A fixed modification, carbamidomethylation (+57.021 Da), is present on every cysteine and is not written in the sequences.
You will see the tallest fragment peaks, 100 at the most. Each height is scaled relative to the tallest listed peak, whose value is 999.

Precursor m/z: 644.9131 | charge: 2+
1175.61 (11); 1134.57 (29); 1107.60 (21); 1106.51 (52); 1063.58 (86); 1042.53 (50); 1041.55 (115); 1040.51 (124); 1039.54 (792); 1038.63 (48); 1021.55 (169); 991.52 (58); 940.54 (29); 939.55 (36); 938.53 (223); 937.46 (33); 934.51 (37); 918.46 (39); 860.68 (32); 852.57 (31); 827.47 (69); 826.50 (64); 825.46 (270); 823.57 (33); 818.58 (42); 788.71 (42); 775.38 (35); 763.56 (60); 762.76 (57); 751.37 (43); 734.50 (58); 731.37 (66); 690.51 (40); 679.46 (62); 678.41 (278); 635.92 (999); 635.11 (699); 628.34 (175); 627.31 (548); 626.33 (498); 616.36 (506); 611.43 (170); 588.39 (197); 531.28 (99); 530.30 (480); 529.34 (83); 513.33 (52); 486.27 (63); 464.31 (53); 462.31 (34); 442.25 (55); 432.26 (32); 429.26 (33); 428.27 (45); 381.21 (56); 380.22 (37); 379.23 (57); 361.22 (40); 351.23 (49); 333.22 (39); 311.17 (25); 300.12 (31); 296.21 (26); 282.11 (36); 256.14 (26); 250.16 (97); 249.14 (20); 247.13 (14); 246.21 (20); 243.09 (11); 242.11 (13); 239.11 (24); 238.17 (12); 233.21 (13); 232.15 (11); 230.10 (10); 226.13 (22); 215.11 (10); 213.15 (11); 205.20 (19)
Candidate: IK(+8)TLFPLIEAK(+8) (99%)
Mods: a heavy SILAC label on K2 and a heavy SILAC label on K11
Precursor error: -1.6 ppm
Cleavages seen: 8 of 10
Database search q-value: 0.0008
Measured neutral mass: 1287.812 Da
Fragment matches:
y2+	226.13
b2-H2O+	232.15
b2-NH3+	233.21
b2+	250.16
b3-H2O+	333.22
b3+	351.23
b4+	464.31
y10++	588.39
b5+	611.43
prec-H2O++	635.92
y6+	678.41
y6+ M+1	679.46
y7+	825.46
y7+ M+1	826.50
b8+	934.51
y8+	938.53
y8+ M+1	939.55
y9-H2O+	1021.55
y9+	1039.54
y9+ M+1	1040.51
b9+	1063.58
b10+	1134.57

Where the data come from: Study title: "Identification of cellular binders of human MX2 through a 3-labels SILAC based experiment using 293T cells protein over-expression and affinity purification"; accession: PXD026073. Sample source (organism): Homo sapiens. Sample details: strain: 293T; material: cell lysate; extract: streptavidin affinity purification. Cleaved with trypsin. Spectrometer: LTQ Orbitrap Velos. Fragment tolerance: 0.5 m/z.